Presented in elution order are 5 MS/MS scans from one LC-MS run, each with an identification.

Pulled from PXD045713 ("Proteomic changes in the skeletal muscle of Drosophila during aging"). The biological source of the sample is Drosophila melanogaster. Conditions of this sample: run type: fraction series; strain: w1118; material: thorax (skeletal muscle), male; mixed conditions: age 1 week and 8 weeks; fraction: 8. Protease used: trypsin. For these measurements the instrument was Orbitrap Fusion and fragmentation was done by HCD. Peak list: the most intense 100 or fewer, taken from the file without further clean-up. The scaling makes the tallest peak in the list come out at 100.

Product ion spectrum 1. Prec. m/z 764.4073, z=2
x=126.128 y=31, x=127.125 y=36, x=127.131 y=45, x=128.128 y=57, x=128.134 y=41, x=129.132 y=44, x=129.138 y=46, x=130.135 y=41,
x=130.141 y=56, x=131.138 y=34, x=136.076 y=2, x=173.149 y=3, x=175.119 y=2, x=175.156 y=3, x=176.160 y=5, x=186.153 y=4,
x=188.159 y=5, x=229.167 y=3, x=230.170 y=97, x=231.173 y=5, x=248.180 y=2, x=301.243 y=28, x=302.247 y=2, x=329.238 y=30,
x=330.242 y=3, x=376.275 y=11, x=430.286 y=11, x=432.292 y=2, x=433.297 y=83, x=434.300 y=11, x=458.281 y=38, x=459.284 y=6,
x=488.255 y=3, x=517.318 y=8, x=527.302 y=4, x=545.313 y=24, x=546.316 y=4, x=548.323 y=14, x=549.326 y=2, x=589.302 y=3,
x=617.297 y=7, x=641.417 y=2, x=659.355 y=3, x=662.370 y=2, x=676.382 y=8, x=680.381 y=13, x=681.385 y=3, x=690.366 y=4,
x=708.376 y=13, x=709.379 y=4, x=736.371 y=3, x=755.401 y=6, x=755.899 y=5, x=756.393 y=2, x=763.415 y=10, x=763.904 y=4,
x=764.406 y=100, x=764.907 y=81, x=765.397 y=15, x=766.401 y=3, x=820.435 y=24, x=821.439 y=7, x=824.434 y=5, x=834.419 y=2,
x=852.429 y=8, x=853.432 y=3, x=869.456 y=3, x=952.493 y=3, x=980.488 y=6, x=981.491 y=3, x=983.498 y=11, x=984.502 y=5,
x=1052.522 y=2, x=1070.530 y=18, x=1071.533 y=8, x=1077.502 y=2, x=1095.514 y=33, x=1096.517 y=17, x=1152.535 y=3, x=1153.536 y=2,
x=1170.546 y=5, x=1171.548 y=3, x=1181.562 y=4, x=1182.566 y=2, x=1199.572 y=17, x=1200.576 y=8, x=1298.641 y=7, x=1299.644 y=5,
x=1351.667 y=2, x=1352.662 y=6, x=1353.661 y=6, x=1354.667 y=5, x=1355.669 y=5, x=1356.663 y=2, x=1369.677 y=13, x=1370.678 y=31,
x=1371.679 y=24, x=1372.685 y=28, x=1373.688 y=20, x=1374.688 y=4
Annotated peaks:
y1	376.275
y2	433.297
y3	548.323
y4	676.382
y6	820.435
y7	983.498
y8	1070.530
y9	1199.572
b1	329.238
b2	458.281
b3	545.313
b4	708.376
b6	852.429
b7	980.488
b8	1095.514
b9	1152.535
y4-NH3	659.355
y8-H2O	1052.522
y9-H2O	1181.562
b3-H2O	527.302
b4-H2O	690.366
b6-H2O	834.419
b8-H2O	1077.502
a1	301.243
a2	430.286
a3	517.318
a4	680.381
a6	824.434
a7	952.493
parent-H2O^2	755.401
parent^2	764.406
imm(Y)	136.076
intact tag	230.170
tag reporter	126.128
tag reporter	127.125
tag reporter	127.131
tag reporter	128.128
tag reporter	128.134
tag reporter	129.132
tag reporter	129.138
tag reporter	130.135
tag reporter	130.141
tag reporter	131.138
intact tag M+1	231.173
a1 M+1	302.247
b1 M+1	330.242
y2 M+1	434.300
b2 M+1	459.284
b3 M+1	546.316
y3 M+1	549.326
a4 M+1	681.385
b4 M+1	709.379
parent-H2O^2 M+1	755.899
parent^2 M+1	764.907
y6 M+1	821.439
b6 M+1	853.432
b7 M+1	981.491
y7 M+1	984.502
y8 M+1	1071.533
b8 M+1	1096.517
b9 M+1	1153.536
y9-H2O M+1	1182.566
y9 M+1	1200.576
Hits:
1. [TMT6plex]-VESYGSQDGK[TMT6plex], probability 0.99

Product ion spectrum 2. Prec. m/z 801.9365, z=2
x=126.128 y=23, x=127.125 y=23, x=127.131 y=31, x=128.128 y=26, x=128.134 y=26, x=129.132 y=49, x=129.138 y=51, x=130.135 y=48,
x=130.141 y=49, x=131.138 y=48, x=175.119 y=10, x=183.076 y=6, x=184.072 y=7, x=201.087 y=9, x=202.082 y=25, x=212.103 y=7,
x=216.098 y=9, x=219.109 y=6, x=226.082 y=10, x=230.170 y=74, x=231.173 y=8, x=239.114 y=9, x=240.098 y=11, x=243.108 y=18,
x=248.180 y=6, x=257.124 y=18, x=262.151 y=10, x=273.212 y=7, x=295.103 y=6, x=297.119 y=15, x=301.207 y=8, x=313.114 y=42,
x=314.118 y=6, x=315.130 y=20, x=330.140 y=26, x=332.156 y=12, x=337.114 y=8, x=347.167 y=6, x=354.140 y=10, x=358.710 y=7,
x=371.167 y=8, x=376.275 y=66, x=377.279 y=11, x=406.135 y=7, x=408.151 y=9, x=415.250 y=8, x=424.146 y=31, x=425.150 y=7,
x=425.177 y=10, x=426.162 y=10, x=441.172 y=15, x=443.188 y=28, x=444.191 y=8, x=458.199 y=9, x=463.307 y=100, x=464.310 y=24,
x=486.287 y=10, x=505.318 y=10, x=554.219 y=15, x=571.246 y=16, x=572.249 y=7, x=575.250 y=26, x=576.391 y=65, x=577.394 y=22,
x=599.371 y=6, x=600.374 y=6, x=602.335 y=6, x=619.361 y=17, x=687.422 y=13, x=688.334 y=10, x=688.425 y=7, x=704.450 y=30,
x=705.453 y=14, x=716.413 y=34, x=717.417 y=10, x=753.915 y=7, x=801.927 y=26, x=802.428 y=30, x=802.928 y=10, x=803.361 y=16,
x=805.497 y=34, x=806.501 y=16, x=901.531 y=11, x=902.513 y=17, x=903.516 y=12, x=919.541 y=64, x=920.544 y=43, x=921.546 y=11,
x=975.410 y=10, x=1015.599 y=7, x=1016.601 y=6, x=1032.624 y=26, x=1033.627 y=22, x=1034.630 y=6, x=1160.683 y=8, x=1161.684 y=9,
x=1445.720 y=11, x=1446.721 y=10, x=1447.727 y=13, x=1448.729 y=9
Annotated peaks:
y1	376.275
y2	463.307
y3	576.391
y4	704.450
y5	805.497
y6	919.541
y7	1032.624
y8	1160.683
b2	201.087
b3	315.130
b4	443.188
b5	571.246
y4-NH3	687.422
y6-H2O	901.531
y6-NH3	902.513
y7-NH3	1015.599
b2-H2O	183.076
b3-H2O	297.119
b4-H2O	425.177
b4-NH3	426.162
b5-NH3	554.219
SN-H2O internal	184.072
SN internal	202.082
NT internal	216.098
NQ internal	243.108
QQ internal	257.124
SNQ internal	330.140
NQQ internal	371.167
SNQQ internal	458.199
intact tag	230.170
tag reporter	126.128
tag reporter	127.125
tag reporter	127.131
tag reporter	128.128
tag reporter	128.134
tag reporter	129.132
tag reporter	129.138
tag reporter	130.135
tag reporter	130.141
tag reporter	131.138
intact tag M+1	231.173
y1 M+1	377.279
b4 M+1	444.191
y2 M+1	464.310
b5 M+1	572.249
y3 M+1	577.394
y4-NH3 M+1	688.425
y4 M+1	705.453
y5 M+1	806.501
y6-NH3 M+1	903.516
y6 M+1	920.544
y6 M+2	921.546
y7-NH3 M+1	1016.601
y7 M+1	1033.627
y7 M+2	1034.630
y8 M+1	1161.684
Hits:
1. [Acetyl]-ASNQQINTQLSK[TMT6plex], probability 0.99

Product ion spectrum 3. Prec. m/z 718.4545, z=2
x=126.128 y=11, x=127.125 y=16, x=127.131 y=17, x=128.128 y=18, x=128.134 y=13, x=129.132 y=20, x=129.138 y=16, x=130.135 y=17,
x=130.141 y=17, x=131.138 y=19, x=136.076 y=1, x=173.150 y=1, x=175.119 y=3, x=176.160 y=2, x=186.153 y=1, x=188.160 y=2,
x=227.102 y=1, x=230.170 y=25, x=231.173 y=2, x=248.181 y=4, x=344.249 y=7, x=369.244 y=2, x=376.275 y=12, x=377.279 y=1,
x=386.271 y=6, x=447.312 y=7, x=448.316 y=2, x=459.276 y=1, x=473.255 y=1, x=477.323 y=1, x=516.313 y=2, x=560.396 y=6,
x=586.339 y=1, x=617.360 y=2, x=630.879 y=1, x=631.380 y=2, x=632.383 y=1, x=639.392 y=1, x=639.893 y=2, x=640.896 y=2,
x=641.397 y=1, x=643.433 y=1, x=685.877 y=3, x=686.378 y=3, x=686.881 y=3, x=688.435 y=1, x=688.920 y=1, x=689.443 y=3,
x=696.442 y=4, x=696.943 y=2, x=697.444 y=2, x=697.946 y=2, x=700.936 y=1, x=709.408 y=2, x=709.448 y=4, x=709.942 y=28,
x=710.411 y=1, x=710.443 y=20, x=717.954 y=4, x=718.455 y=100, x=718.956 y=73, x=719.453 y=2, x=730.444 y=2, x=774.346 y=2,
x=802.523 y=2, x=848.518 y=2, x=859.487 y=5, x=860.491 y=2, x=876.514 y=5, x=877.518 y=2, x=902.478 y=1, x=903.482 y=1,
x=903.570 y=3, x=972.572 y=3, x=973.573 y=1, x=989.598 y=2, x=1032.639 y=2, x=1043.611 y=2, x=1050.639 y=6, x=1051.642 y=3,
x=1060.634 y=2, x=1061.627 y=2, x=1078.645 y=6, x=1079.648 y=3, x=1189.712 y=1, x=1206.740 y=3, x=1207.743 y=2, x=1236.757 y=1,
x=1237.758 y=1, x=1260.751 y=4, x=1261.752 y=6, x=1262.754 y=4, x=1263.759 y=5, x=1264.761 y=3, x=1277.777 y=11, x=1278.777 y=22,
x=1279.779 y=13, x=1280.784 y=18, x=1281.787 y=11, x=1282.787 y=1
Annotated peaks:
y1	376.275
y2	447.312
y3	560.396
y4	689.443
y5	802.523
y6	903.570
y7	1050.639
b1	386.271
b5	876.514
b6	989.598
b7	1060.634
b2-NH3	516.313
b3-NH3	617.360
b4-NH3	730.444
b5-NH3	859.487
b6-NH3	972.572
b7-NH3	1043.611
a5	848.518
a7	1032.639
parent-H2O^2	709.448
parent-NH3^2	709.942
parent^2	718.455
intact tag	230.170
tag reporter	126.128
tag reporter	127.125
tag reporter	127.131
tag reporter	128.128
tag reporter	128.134
tag reporter	129.132
tag reporter	129.138
tag reporter	130.135
tag reporter	130.141
tag reporter	131.138
intact tag M+1	231.173
y1 M+1	377.279
y2 M+1	448.316
parent-NH3^2 M+1	710.443
parent^2 M+1	718.956
parent^2 M+2	719.453
b5-NH3 M+1	860.491
b5 M+1	877.518
b6-NH3 M+1	973.573
y7 M+1	1051.642
Hits:
1. [TMT6plex]-RFTLELAK[TMT6plex], probability 0.99

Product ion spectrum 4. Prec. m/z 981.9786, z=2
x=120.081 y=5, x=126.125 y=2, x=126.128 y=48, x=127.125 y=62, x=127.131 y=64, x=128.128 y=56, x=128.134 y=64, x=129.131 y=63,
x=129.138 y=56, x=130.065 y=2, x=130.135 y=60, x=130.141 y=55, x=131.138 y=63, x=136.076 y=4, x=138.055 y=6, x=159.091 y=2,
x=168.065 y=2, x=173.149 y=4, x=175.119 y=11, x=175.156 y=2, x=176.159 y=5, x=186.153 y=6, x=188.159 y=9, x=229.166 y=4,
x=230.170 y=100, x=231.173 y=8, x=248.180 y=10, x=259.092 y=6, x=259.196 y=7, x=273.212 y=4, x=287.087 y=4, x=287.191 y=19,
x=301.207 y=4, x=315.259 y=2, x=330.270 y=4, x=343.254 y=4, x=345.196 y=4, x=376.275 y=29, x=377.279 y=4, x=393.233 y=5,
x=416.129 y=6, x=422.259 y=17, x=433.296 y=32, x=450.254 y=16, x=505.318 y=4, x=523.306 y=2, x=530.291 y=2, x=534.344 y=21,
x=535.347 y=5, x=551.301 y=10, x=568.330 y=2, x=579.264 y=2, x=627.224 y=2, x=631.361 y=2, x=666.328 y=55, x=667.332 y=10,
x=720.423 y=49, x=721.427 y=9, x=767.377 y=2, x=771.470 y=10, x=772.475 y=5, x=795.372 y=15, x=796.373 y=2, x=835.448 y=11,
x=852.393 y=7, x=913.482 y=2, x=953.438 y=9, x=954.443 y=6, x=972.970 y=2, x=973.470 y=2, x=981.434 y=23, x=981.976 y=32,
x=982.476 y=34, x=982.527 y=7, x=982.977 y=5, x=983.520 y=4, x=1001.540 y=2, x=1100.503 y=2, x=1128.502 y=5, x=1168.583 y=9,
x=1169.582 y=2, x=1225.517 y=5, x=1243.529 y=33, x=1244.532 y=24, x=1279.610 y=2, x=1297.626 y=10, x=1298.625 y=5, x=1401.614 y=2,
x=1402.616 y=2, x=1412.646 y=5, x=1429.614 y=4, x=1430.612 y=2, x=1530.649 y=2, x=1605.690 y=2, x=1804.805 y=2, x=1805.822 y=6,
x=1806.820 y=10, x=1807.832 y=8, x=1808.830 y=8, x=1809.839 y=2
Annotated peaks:
y1	376.275
y2	433.296
y3	534.344
y4	720.423
y5	835.448
y8	1168.583
y9	1297.626
y10	1412.646
b1	287.191
b2	450.254
b3	551.301
b4	666.328
b5	795.372
b6	852.393
b8	1128.502
b9	1243.529
b10	1429.614
b11	1530.649
y9-H2O	1279.610
b9-H2O	1225.517
a1	259.196
a2	422.259
a3	523.306
a5	767.377
a8	1100.503
a10	1401.614
parent-H2O^2	972.970
parent^2	981.976
imm(F)	120.081
imm(Y)	136.076
imm(W)	159.091
intact tag	230.170
tag reporter	126.125
tag reporter	126.128
tag reporter	127.125
tag reporter	127.131
tag reporter	128.128
tag reporter	128.134
tag reporter	129.131
tag reporter	129.138
tag reporter	130.135
tag reporter	130.141
tag reporter	131.138
intact tag M+1	231.173
y1 M+1	377.279
y3 M+1	535.347
b4 M+1	667.332
y4 M+1	721.427
b5 M+1	796.373
parent-H2O^2 M+1	973.470
parent^2 M+1	982.476
parent^2 M+2	982.977
y8 M+1	1169.582
b9 M+1	1244.532
y9 M+1	1298.625
a10 M+1	1402.616
b10 M+1	1430.612
Hits:
1. [TMT6plex]-GYTDEGEFDWTGK[TMT6plex], probability 0.99

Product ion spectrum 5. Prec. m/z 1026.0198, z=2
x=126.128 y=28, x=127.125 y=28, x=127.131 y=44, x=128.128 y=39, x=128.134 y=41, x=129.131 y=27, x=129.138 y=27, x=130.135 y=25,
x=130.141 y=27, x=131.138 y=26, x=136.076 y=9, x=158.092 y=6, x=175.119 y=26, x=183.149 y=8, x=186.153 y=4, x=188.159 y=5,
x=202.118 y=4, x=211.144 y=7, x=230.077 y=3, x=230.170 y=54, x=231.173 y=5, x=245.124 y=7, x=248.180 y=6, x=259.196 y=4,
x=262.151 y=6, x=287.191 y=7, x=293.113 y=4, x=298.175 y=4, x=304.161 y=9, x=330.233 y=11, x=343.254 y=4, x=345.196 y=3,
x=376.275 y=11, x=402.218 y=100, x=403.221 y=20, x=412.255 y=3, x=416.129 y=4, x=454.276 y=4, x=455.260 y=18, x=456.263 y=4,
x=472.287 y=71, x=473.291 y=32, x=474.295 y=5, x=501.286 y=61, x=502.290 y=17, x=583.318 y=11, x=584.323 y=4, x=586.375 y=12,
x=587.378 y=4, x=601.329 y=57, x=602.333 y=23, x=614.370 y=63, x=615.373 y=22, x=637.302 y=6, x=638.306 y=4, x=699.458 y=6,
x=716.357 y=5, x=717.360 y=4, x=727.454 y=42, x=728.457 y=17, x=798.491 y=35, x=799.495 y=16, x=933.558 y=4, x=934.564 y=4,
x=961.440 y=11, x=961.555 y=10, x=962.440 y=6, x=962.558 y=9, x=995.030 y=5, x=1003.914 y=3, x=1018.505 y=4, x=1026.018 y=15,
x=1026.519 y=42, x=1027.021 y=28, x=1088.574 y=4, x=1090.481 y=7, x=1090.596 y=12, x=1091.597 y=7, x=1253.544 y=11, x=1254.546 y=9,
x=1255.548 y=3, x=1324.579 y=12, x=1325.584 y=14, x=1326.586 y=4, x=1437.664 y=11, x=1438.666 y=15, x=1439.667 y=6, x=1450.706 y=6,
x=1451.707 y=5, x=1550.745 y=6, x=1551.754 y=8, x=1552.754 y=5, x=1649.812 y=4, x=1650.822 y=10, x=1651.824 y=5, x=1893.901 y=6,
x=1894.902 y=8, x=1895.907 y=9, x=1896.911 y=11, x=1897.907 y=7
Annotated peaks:
y1	175.119
y2	262.151
y4	472.287
y5	601.329
y6	716.357
y8	961.440
y9	1090.481
y10	1253.544
y11	1324.579
y12	1437.664
y13	1550.745
y14	1649.812
b1	287.191
b2	402.218
b3	501.286
b4	614.370
b5	727.454
b6	798.491
b7	961.555
b8	1090.596
b11	1450.706
y1-NH3	158.092
y2-NH3	245.124
y4-H2O	454.276
y4-NH3	455.260
y5-H2O	583.318
a1	259.196
a4	586.375
a5	699.458
a7	933.558
parent^2	1026.018
PL-CO internal	183.149
PL internal	211.144
ND internal	230.077
YE internal	293.113
PLS internal	298.175
imm(Y)	136.076
intact tag	230.170
tag reporter	126.128
tag reporter	127.125
tag reporter	127.131
tag reporter	128.128
tag reporter	128.134
tag reporter	129.131
tag reporter	129.138
tag reporter	130.135
tag reporter	130.141
tag reporter	131.138
intact tag M+1	231.173
b2 M+1	403.221
y4-NH3 M+1	456.263
y4 M+1	473.291
y4 M+2	474.295
b3 M+1	502.290
y5-H2O M+1	584.323
a4 M+1	587.378
y5 M+1	602.333
b4 M+1	615.373
y6 M+1	717.360
b5 M+1	728.457
b6 M+1	799.495
a7 M+1	934.564
y8 M+1	962.440
b7 M+1	962.558
b8 M+1	1091.597
y10 M+1	1254.546
y10 M+2	1255.548
y11 M+1	1325.584
y11 M+2	1326.586
y12 M+1	1438.666
y12 M+2	1439.667
b11 M+1	1451.707
y13 M+1	1551.754
y13 M+2	1552.754
Hits:
1. [TMT6plex]-GDVILAYEMNDEPLSR, probability 0.99